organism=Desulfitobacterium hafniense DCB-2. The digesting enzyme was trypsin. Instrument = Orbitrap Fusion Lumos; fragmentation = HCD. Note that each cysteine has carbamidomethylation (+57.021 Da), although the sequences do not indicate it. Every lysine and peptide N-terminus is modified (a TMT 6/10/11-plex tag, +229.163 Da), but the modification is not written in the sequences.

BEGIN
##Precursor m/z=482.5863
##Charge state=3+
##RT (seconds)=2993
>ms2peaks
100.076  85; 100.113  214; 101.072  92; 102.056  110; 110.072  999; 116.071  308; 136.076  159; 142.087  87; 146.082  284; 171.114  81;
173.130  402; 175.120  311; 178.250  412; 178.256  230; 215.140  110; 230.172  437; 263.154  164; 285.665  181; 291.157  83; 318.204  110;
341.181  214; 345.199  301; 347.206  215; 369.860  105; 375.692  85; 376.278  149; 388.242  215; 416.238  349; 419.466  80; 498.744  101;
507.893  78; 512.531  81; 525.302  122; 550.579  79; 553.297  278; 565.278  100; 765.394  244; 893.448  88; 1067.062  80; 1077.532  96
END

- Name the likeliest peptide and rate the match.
  #1 DAHQSLW[Dioxidation]ATR - 0.90

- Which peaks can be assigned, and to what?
  110.07 is immonium H; 230.17 is whole tag; 416.24 is b2; 175.12 is y1; 345.20 is b1; 553.30 is b3; 765.39 is y6; 347.21 is y3; 388.24 is a2; 341.18 is b4++; 525.30 is a3; 565.28 is y4; 101.07 is immonium Q; 893.45 is y7; 375.69 is b5-H2O++

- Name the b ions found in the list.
  b1, b2, b3 and b4.

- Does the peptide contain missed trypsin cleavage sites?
  No site was missed.

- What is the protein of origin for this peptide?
  Acetyl-CoA carboxylase, biotin carboxyl carrier protein (Dhaf_3508, B8FQ65), residues 13 to 22.